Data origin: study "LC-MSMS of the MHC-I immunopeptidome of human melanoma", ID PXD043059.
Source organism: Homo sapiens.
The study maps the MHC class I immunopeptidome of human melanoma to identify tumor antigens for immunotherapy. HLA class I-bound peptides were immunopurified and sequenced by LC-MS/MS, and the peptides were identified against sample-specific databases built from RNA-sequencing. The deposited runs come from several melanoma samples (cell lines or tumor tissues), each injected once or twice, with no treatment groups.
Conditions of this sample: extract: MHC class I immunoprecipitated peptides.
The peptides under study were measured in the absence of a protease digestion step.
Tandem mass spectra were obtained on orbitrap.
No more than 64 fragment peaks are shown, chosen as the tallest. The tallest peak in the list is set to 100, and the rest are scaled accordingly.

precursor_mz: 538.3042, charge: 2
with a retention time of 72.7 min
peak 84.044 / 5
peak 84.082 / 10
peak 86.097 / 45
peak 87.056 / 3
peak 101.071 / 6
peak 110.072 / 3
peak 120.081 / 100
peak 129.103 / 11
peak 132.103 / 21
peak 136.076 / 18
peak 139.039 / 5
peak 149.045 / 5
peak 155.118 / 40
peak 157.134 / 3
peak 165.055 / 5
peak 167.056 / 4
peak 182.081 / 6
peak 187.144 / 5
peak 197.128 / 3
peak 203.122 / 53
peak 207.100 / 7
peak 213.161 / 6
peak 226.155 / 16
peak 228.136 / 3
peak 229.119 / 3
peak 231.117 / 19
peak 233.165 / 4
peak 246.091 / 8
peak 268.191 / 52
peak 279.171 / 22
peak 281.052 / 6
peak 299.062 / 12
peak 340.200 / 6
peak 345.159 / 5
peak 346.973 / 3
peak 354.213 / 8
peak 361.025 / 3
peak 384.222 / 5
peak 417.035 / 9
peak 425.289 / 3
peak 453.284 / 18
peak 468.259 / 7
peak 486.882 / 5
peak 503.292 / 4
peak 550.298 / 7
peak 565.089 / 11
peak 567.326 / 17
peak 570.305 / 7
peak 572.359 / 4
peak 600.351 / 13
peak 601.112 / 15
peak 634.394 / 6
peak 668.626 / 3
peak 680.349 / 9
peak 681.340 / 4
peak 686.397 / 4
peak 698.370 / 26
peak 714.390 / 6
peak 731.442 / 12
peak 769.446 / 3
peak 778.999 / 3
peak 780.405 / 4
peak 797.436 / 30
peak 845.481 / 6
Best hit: VMNPKQVFL
How sure: very strong
Modifications: none | Calculated mass: 1074.5896 Da | Bond coverage: 7 of 8 | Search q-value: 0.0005 | Source protein: Carbohydrate sulfotransferase 9 (CHST9, Q7L1S5) | Position in protein: 7-15 | Order not fixed by the main ion series: V1-M2
Fragment ions:
- 120.08: imm. F
- 203.12: a(2)+
- 86.10: imm. L/I
- 797.44: b(7)+
- 698.37: b(6)+
- 279.17: y(2)+
- 132.10: y(1)+
- 231.12: b(2)+
- 453.28: internal PKQV
- 226.16: internal PK
- 600.35: internal PKQVF
- 731.44: y(6)+
- 84.08: imm. K-NH3
- 680.35: b(6)-H2O+
- 246.09: internal MN
- 354.21: internal PKQ
- 468.26: internal NPKQ
- 570.31: b(5)+
- 340.20: internal NPK
- 845.48: y(7)+
- 634.39: y(5)+
- 101.07: imm. Q
- 84.04: imm. Q-NH3
- 345.16: b(3)+
- 780.41: b(7)-NH3+
- 681.34: b(6)-NH3+
- 228.14: internal QV
- 769.45: a(7)+
- 87.06: imm. N